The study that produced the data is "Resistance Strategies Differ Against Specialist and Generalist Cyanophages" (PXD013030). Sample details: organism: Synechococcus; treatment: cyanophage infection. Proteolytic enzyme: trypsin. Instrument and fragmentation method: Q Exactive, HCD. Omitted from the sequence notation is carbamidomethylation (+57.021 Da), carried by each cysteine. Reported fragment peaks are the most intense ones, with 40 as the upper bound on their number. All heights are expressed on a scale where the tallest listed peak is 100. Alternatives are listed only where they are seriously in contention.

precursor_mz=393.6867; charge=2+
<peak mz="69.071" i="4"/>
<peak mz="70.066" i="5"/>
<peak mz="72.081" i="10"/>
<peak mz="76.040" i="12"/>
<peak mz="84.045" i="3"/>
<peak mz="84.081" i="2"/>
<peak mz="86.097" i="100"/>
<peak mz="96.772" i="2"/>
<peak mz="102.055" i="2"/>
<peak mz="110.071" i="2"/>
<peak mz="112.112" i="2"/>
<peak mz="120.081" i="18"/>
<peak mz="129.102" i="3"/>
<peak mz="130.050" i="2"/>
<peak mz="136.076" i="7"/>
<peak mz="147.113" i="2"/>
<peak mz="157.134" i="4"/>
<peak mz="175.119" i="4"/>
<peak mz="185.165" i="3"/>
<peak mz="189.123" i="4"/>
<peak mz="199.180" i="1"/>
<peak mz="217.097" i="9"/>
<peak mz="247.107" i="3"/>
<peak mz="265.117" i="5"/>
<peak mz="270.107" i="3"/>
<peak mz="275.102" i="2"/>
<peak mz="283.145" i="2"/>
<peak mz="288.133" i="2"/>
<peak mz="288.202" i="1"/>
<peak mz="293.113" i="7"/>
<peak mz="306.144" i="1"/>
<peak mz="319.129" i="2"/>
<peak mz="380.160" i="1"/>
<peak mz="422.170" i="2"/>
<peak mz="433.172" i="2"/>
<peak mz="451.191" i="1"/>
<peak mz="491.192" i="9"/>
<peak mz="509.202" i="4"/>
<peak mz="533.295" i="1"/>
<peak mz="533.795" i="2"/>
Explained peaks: 76.040 y1 +G, 189.123 y2 +I, 293.113 b2 +EY, 275.102 b2-H2O, 422.170 b3-H2O, 509.202 b4-H2O, 102.055 a1, 265.117 a2, 288.133 int. FSA-H2O, 306.144 int. FSA, 84.045 imm E-H2O, 86.097 imm L/I, 120.081 imm F, 136.076 imm Y
Possible sequences:
#1 EYFSAIG, 85%
#2 another sequence or form, 15%
Precursor mass error: -0.9 ppm
Share of listed intensity explained: 67%
Backbone bonds with an ion: 3 of 6
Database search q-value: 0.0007
Observed mass: 785.359 Da